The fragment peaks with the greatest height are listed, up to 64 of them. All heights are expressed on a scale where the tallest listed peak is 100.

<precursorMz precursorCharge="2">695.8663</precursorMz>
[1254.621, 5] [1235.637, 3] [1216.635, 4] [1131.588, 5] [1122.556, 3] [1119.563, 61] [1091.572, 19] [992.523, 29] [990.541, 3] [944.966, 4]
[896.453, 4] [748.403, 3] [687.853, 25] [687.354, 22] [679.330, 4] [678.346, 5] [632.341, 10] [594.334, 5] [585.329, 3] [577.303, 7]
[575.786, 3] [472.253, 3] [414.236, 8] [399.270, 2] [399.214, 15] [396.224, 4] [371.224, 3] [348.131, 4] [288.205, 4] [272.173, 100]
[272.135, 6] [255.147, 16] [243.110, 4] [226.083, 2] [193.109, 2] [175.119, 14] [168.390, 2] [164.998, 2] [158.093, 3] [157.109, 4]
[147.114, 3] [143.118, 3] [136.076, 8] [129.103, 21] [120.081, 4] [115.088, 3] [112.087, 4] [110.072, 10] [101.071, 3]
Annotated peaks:
  175.119 y(1) +R
  272.173 y(2) +P
  472.253 y(4) +AE
  748.403 y(6) +YL
  992.523 y(8) +PF
  243.110 b(2) +NQ
  399.214 b(3) +R
  1119.563 b(9)
  157.109 y(1)-18
  158.093 y(1)-17
  255.147 y(2)-17
  226.083 b(2)-17
  1091.572 a(9)
  687.354 p-17(2+)
  101.071 immonium Q
  112.087 immonium R-17
  120.081 immonium F
  136.076 immonium Y
  687.853 p-17(2+) 13C
Top candidate: NQRPFYLAEPR 99%
Calculated monoisotopic mass: 1389.7153 Da
Precursor error: +2.0 ppm
Intensity explained: 70%
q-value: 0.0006

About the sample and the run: Species: Desulfofundulus sp. TPOSR. The sample: strain: TPOSR (DSM 110707); genome: GCF_011393055.1; material: cells; treatment: lactate (20 mM) as electron donor; time: mid-exponential phase. The peptides come from proteins digested with trypsin. The spectra come from Orbitrap Exploris 480, and fragmentation was by HCD.